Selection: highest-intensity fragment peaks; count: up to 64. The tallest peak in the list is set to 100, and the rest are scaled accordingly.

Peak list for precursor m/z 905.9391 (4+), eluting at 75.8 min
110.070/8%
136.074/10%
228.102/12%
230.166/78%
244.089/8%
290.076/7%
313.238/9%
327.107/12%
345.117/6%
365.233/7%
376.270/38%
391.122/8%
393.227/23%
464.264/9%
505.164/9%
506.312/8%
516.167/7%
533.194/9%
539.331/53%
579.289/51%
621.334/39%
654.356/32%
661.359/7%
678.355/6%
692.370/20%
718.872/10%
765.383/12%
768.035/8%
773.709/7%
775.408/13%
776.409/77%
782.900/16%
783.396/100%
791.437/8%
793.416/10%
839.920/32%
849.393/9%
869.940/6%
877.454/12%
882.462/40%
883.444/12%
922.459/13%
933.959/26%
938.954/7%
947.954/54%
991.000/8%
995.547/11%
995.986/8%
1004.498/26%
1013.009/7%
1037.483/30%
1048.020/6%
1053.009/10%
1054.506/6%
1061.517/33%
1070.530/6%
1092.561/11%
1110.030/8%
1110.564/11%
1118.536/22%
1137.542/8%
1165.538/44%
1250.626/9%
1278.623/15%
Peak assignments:
| m/z | ion |
|---|---|
| 376.270 | y1 |
| 539.331 | y2 |
| 654.356 | y3 |
| 783.396 | y4 |
| 882.462 | y5 |
| 995.547 | y6 |
| 1110.564 | y7 |
| 393.227 | b1 |
| 506.312 | b2 |
| 621.334 | b3 |
| 678.355 | b4 |
| 791.437 | b5 |
| 1092.561 | b8 |
| 718.872 | b11^2 |
| 782.900 | b12^2 |
| 839.920 | b13^2 |
| 883.444 | b14^2 |
| 947.954 | b15^2 |
| 1004.498 | b16^2 |
| 1061.517 | b17^2 |
| 1118.536 | b18^2 |
| 765.383 | y4-18 |
| 938.954 | b15-18^2 |
| 995.986 | b16-17^2 |
| 1053.009 | b17-17^2 |
| 1110.030 | b18-17^2 |
| 365.233 | a1 |
| 244.089 | internal QD |
| 391.122 | internal M(ox)QD |
| 505.164 | internal NM(ox)QD |
| 136.074 | imm(Y) |
| 230.166 | intact tag |
Possible identities:
#1 (tmt)-YLDGLTAERTSQNSELNNM(ox)QDLVEDYK(tmt) (prob. 0.99)
Modified residues: a TMT 6/10/11-plex tag on the N-terminus, oxidation on M19 and a TMT 6/10/11-plex tag on K27
Molecular formula: C148[13C]8H248N38[15N]2O56S
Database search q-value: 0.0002
From protein: Keratin, type II cytoskeletal 2 epidermal (KRT2, P35908)
Position in protein: 239-265
Observed mass: 3619.727 Da

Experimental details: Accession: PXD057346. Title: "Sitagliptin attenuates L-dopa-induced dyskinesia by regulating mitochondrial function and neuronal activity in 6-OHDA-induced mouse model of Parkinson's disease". Sample: Mus musculus. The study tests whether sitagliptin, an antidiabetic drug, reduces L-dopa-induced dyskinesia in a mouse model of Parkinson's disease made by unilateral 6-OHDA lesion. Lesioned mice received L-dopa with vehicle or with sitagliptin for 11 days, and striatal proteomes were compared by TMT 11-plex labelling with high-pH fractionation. Sample details: run type: fraction series; material: striatum; mixed conditions: vehicle + L-dopa and sitagliptin + L-dopa; fraction: fraction 09. Enzyme used for proteolysis: trypsin. The mass spectrometer used was Orbitrap Exploris 240, with HCD as the fragmentation method.